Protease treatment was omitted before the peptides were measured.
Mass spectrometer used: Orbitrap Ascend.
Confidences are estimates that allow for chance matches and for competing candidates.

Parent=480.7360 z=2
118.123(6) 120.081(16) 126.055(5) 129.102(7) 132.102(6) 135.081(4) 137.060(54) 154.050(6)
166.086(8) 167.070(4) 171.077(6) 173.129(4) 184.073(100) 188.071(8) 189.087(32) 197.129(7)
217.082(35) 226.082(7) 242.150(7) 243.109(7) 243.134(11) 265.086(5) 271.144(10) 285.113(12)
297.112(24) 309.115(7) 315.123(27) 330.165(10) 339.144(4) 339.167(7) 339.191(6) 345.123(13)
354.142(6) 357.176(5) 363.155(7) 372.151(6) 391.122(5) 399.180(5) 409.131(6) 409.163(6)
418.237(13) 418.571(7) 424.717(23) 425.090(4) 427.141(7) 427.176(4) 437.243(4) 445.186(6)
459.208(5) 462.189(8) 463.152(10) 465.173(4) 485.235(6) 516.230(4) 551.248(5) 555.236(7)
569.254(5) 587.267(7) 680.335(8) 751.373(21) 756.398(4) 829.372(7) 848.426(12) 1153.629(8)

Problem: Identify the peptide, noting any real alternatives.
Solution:
- SEIEGANQL (0.99)

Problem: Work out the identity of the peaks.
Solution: {"y1": 132.102, "a2": 189.087, "b2": 217.082, "y2-18": 242.150, "y2-17": 243.134, "b3": 330.165, "y3-17": 357.176, "b4": 459.208, "y5-17": 485.235, "b5": 516.230, "b6-18": 569.254, "b6": 587.267, "b8": 829.372}

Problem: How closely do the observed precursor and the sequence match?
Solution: Expected m/z 480.7353; deviation +1.5 ppm.